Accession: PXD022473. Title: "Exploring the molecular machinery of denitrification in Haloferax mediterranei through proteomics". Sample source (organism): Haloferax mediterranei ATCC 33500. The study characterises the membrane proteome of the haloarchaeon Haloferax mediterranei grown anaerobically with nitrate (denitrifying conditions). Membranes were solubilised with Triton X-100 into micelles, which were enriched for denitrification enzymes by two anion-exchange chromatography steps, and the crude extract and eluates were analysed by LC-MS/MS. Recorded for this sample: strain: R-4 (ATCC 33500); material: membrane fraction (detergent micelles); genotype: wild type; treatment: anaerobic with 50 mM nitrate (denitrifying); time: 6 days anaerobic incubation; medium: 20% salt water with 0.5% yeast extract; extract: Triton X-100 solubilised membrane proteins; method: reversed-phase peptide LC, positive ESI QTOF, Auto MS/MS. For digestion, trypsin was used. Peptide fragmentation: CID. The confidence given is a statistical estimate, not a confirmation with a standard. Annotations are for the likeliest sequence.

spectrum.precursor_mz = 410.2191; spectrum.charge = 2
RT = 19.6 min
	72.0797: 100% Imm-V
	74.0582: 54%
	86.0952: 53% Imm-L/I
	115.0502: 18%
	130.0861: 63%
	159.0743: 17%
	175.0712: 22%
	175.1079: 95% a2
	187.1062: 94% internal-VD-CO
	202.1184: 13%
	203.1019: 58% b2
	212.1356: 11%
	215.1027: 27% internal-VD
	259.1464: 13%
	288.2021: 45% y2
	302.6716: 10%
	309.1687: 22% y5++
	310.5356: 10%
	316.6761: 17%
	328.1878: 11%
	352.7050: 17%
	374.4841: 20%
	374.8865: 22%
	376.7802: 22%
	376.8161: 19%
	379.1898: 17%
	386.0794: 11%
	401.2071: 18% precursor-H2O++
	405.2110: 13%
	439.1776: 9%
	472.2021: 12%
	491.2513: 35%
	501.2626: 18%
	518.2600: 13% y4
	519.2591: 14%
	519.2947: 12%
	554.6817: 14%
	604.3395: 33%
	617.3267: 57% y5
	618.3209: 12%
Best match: TTVDDIR (85%)
Theoretical neutral mass: 818.4134 Da | Precursor mass error: +12.5 ppm | Bond coverage: 3 of 6 | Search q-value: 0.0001 | Protein match: P-type Cu(+) transporter (zntA1, I3RAY9) | Location: 104-110 | Organism: Haloferax mediterranei | Precursor neutral mass: 818.424 Da | Stretches of unproven order: I6-R7